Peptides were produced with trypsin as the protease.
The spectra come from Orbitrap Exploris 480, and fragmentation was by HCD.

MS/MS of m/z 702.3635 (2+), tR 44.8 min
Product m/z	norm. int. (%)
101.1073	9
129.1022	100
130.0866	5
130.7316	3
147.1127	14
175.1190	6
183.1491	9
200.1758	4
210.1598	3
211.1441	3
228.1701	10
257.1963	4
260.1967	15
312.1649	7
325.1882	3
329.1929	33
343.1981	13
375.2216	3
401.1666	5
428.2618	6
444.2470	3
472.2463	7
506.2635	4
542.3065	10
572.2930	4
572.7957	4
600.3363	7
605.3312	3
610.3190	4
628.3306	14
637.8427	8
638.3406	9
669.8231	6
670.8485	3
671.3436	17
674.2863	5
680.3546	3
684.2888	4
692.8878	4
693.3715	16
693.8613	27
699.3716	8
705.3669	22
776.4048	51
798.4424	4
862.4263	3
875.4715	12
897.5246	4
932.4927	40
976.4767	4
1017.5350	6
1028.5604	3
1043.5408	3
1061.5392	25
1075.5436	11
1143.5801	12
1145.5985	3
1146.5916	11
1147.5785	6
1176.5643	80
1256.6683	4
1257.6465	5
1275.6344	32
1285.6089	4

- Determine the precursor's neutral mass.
  It comes to 1402.712 Da, via (m/z − 1.00728) × 2.

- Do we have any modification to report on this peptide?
  None to report.

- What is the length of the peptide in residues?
  13 residues long.

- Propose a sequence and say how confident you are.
  KVDEGVAYNVPGR
Match probability: 90%

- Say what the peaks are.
  a1 (101.1073), y1 (175.1190), a2 (200.1758), b2-H2O (210.1598), b2-NH3 (211.1441), b2 (228.1701), y3-NH3 (312.1649), b3-H2O (325.1882), y3 (329.1929), b3 (343.1981), int. VDEG (401.1666), y4 (428.2618), y5 (542.3065), a6 (600.3363), b6-H2O (610.3190), b6 (628.3306), precursor-NH3^2 (693.8613), b7 (699.3716), y6 (705.3669), y7 (776.4048), b8 (862.4263), y8 (875.4715), y9 (932.4927), b9 (976.4767), y10 (1061.5392), b10 (1075.5436), y11 (1176.5643), y12 (1275.6344)

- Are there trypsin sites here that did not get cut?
  Missed cleavages: 1; C-terminal to K1.

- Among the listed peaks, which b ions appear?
  b2, b3, b6, b7, b8, b9 and b10.